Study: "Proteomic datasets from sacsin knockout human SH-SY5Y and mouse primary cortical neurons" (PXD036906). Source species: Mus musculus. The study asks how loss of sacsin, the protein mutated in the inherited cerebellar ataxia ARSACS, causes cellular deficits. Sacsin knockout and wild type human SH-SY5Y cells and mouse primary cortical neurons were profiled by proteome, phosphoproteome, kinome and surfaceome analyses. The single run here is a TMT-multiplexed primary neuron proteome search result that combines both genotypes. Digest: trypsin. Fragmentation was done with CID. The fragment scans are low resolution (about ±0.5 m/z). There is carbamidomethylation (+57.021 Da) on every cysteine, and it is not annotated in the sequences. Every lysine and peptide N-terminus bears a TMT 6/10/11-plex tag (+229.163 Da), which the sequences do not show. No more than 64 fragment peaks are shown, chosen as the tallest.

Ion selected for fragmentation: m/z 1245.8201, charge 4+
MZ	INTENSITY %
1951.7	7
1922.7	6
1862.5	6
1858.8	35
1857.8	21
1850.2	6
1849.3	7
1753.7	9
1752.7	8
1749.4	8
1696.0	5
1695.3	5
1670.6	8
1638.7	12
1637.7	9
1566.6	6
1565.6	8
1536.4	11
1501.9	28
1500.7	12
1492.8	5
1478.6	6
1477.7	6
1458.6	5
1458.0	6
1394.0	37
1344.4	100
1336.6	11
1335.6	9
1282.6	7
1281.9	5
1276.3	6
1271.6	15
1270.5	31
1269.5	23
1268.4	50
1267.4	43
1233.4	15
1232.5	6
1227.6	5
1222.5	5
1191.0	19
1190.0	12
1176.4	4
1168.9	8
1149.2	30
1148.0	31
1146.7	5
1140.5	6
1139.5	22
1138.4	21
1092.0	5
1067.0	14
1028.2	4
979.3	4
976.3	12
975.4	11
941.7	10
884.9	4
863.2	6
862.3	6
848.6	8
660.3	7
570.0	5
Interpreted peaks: b9 at 1267.4, b19++ at 1148.0, y19++ at 1270.5, b19-H2O++ or b19-NH3++ at 1139.5, b8 at 1138.4, y23++ at 1500.7, y18++ at 1190.0, b7 at 975.4, y14++ at 941.7, y28++ at 1752.7, b4 at 660.3, b11 at 1477.7, b6 at 862.3, b11 13C at 1478.6, y6 at 979.3
Putative peptide: FVAISDLYEPIDDGSESQVFCSCSYDATTHFETTCNDIK - good, 90%
Theoretical neutral mass: 4979.2505 Da
Precursor mass error: +0.2 ppm
Explained intensity: 27%
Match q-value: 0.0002
Organism: Mus musculus
Neutral mass: 4979.251 Da
Order not shown by the fragments: F1-I4, S5-D6, P10-I11, D12-E16, S17-V19, S22-Y25, D26-T33, T34-K39